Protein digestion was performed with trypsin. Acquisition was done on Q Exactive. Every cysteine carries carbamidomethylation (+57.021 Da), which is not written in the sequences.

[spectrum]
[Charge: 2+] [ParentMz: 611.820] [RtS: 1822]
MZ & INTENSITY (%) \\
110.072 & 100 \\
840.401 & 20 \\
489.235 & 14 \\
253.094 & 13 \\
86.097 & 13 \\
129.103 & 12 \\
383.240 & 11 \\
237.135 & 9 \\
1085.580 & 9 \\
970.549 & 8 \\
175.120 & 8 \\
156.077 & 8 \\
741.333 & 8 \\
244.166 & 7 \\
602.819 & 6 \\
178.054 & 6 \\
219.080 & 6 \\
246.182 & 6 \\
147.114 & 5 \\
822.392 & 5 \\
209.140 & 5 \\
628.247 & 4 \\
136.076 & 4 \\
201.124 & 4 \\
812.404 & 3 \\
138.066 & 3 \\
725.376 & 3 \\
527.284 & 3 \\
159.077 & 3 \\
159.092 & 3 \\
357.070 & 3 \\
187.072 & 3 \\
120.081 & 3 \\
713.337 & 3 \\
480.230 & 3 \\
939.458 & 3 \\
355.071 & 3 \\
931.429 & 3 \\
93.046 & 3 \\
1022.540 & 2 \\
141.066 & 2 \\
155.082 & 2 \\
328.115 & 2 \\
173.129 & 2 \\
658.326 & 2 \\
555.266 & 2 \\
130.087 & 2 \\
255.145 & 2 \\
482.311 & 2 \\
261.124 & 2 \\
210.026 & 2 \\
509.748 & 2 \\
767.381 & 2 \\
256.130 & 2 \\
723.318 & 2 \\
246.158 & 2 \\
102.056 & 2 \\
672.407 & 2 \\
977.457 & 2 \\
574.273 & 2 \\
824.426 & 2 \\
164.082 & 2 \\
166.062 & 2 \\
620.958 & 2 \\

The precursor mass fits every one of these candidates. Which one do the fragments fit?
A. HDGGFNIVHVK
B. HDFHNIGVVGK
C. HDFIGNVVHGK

Result: A, HDGGFNIVHVK. Counting the matched b and y ions gives 12 for A, 4 for B and 4 for C.

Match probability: 99%
Fragment annotation: [(110.072, "H immonium"), (840.401, "b8"), (489.235, "b9++"), (253.094, "b2"), (86.097, "L/I immonium"), (129.103, "y1-H2O"), (383.240, "y3"), (237.135, "int(VH)"), (1085.580, "y10"), (970.549, "y9"), (741.333, "b7"), (602.819, "parent-H2O++"), (246.182, "y2"), (147.114, "y1"), (822.392, "b8-H2O"), (209.140, "int(VH-CO)"), (628.247, "b6"), (812.404, "a8"), (120.081, "F immonium"), (713.337, "a7"), (480.230, "b9-H2O++"), (130.087, "y1-NH3"), (482.311, "y4"), (723.318, "b7-H2O"), (977.457, "b9")]